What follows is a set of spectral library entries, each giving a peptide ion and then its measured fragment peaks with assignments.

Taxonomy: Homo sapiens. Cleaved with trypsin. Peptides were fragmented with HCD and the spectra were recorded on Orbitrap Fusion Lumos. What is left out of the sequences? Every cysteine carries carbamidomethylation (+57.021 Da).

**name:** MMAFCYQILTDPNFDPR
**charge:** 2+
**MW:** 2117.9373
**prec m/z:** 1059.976
(114.478 2)|(114.554 2)|(114.560 2)|(130.251 2)|(130.337 3)|(133.043 3) C(cam) immonium|
(136.076 4) Y immonium|(139.480 2)|(139.488 2)|(160.808 2)|(160.908 2)|(161.036 2)|
(173.351 2)|(173.534 2)|(175.118 9) y1|(178.286 9)|(187.089 5)|(203.518 3)|
(221.774 2)|(235.093 7) a2|(242.128 2)|(255.144 3) y2-NH3|(263.088 10) b2|(272.171 100) y2|
(288.135 3)|(293.330 3)|(308.106 5) internal FC|(324.102 3) internal CY|(334.125 15) b3|(350.153 2) internal MAF|
(361.976 2)|(379.143 6) internal AFC|(405.334 2)|(452.161 7) internal CYQ|(453.196 3) a4|(458.242 2)|
(474.197 2) internal DPNF|(481.194 3) b4|(510.183 2) internal MAFC|(599.229 3) internal FCYQ|(641.227 3) b5|(670.267 2)|
(745.363 58) y6|(801.306 3)|(807.693 2)|(828.920 3)|(860.391 8) y7|(887.403 3)|
(932.350 5) b7|(961.437 14) y8|(1042.436 4)|(1045.429 4) b8|(1051.522 3)|(1074.523 23) y9|
(1187.608 9) y10|(1298.642 4) y11-NH3|(1315.671 7) y11|(1478.545 2)|(1478.731 7) y12|(1479.732 10) y12 iso1|
(1540.720 2)|(1592.544 2)|(1638.755 5) y13|(1639.768 6) y13 iso1
Match probability: 0.99

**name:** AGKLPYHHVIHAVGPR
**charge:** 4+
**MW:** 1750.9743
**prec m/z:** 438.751
(110.071 89) H immonium|(120.081 14) b3-H2O++|(129.066 12) b2|(129.102 100)|(136.076 57) Y immonium|(143.118 81) internal AV-CO|
(147.113 15)|(157.134 21)|(171.113 29) internal AV|(175.119 45) y1|(178.286 22)|(186.124 25) internal GK|
(189.087 17)|(197.129 15)|(201.123 11)|(209.140 13) internal HV-CO|(223.108 13)|(233.129 11)|
(237.135 15) internal HV|(246.156 12)|(251.151 11) internal IH|(287.177 11)|(303.215 15)|(318.683 24) y6++|
(326.129 13)|(329.194 54) y3|(349.696 16)|(352.236 12) b4-H2O|(370.246 15) b4|(376.526 21)|
(385.189 11)|(385.256 18)|(402.283 12)|(409.571 13)|(418.569 13) b11+++|(427.567 16)|
(428.263 44) y4|(433.241 35)|(443.751 14)|(450.768 26)|(456.691 14)|(461.588 33) y12+++|
(493.289 30) y9++|(498.263 22)|(499.299 54) y5|(506.284 40)|(508.281 16)|(515.289 39)|
(519.273 26)|(528.279 32)|(561.819 28) y10++|(563.798 22)|(572.804 28)|(622.337 12)|
(627.349 12) b11++|(632.308 13)|(636.359 17) y6|(643.352 11) y11++|(691.878 26) y12++|(743.369 12)|
(747.397 11) internal PYHHVI|(749.443 39) y7|(848.513 19) y8|(985.570 14) y9
Match probability: 0.99

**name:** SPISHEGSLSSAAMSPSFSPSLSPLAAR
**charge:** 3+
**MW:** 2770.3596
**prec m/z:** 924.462
(120.080 9) F immonium|(129.102 6)|(136.075 11)|(167.081 6) b2-H2O|(175.118 12) y1|(178.287 12)|
(185.092 15) b2|(261.159 9)|(391.198 6)|(401.180 6)|(419.193 10) internal SPSF|(436.066 8)|
(456.269 10) y9++|(506.225 7)|(527.329 13) y5|(559.266 5)|(559.768 5)|(568.272 19) b12-H2O++|
(603.791 12) b13-H2O++|(612.796 12) b13++|(614.361 21) y6|(665.361 29) y13++|(669.305 6) b14-H2O++|(678.304 7)|
(708.878 11) y14++|(740.777 6)|(795.365 6) b8|(799.358 7)|(814.475 14) y8|(884.485 11)|
(885.486 11)|(890.432 8) b9-H2O|(893.387 8)|(900.912 7)|(902.394 11)|(906.905 6)|
(908.449 11) b9|(909.424 6)|(911.530 100) y9|(915.406 29)|(919.454 9)|(995.474 10) b10|
(998.560 52) y10|(1064.500 8) b11-H2O|(1097.535 6)|(1135.537 11) b12-H2O|(1137.555 7)|(1145.629 19) y11|
(1153.549 16) b12|(1154.537 8)|(1206.572 9) b13-H2O|(1209.622 11)|(1210.617 18)|(1224.583 40) b13|
(1232.660 14) y12|(1298.670 8)|(1299.677 8)|(1329.713 76) y13|(1355.624 19) b14|(1416.745 30) y14|
(1425.640 9)|(1442.656 27) b15|(1547.786 10) y15|(1618.821 7) y16
Match probability: 0.99

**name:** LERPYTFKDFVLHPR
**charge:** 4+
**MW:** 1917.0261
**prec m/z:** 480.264
(110.071 16) H immonium|(116.070 8)|(120.080 15) F immonium|(129.102 16)|(136.075 12) Y immonium|(147.112 6)|
(149.994 5)|(150.014 11)|(150.023 7)|(157.133 4)|(170.092 31)|(170.117 7)|
(175.119 22) y1|(178.282 17)|(199.180 16)|(201.123 5)|(205.118 7) y3++|(217.136 8)|
(218.095 39)|(227.175 6)|(228.134 5)|(229.064 4)|(229.129 5)|(246.091 25)|
(262.150 6)|(272.171 31) y2|(359.174 17)|(373.116 5)|(375.235 15)|(377.685 6)|
(397.148 4)|(409.230 14) y3|(448.251 6)|(462.234 6)|(463.230 8)|(485.283 13)|
(488.319 11)|(522.315 13) y4|(561.337 4)|(575.799 5) b9++|(585.336 4)|(587.388 14)|
(602.320 5) y14+++|(602.362 82)|(603.311 8)|(608.389 4)|(613.331 5)|(618.358 13)|
(634.314 8)|(649.333 7) b10++|(659.351 5) b5|(685.372 7)|(705.353 6)|(715.447 100)|
(722.432 9)|(734.351 35)|(741.911 5)|(754.365 8)|(760.398 7) b6|(776.389 11)|
(847.427 9)|(856.472 36)|(883.477 8) y7|(907.469 5) b7
Match probability: 0.99